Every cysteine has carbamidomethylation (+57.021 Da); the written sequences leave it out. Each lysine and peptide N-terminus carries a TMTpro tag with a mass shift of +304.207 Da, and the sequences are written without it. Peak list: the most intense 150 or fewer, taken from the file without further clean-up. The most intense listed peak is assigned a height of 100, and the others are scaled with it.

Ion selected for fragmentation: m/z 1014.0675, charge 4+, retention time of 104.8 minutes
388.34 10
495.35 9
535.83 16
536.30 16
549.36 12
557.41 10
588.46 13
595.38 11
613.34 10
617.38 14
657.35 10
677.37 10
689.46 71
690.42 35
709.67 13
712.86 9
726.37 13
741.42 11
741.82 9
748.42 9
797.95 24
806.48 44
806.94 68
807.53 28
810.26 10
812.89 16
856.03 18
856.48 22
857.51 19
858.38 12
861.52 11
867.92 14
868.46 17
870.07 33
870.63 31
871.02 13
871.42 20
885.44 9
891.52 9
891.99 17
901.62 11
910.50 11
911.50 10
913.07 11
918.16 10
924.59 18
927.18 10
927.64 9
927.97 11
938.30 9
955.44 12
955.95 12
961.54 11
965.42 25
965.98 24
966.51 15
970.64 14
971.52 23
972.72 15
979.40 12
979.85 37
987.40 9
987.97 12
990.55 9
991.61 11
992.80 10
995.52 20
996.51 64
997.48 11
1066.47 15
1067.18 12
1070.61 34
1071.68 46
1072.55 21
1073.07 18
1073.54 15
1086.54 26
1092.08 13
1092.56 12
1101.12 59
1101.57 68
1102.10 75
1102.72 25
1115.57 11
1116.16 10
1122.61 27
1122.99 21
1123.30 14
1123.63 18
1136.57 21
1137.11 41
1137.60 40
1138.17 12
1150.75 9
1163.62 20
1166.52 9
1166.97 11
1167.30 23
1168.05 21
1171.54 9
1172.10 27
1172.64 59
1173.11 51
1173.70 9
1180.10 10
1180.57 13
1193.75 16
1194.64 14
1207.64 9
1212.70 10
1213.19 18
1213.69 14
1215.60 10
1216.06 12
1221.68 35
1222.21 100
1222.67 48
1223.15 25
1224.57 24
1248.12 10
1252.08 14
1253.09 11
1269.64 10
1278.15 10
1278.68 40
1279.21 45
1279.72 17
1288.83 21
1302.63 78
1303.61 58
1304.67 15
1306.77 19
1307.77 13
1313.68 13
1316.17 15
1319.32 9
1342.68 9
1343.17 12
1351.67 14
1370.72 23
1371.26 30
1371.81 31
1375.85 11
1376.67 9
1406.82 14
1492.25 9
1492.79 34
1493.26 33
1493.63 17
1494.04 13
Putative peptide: LGLTPANVN[Deamidated]GAGQIVAAGTLEQLAALAEDKPEGVR - leaning, 75% / LGLTPAN[Deamidated]VNGAGQIVAAGTLEQLAALAEDKPEGVR - doubtful, 20%
Species: Streptomyces formicae | Neutral mass: 4052.241 Da
Peak assignments (first sequence):
* 557.41 = y5
* 588.46 = b3
* 689.46 = b4
* 690.42 = b4 isotope
* 927.18 = b17 2+
* 971.52 = b7 or y6-H2O
* 1070.61 = b8
* 1101.57 = y18 2+
* 1137.11 = y19 2+
* 1172.64 = y20 2+
* 1221.68 = y21 2+
* 1278.68 = y22 2+
* 1313.68 = b11
* 1370.72 = b12 or y24 2+
* 1492.79 = y27 2+

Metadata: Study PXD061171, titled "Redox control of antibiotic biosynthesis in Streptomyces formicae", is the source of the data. Sample from Streptomyces formicae. Sample conditions: material: whole-cell biomass; medium: SFM agar; time: 5 days growth. Proteins were subjected to digestion with trypsin. The measurements used Orbitrap Eclipse as the mass spectrometer and CID for fragmentation. Fragments were measured at unit resolution, so match them within 0.5 m/z.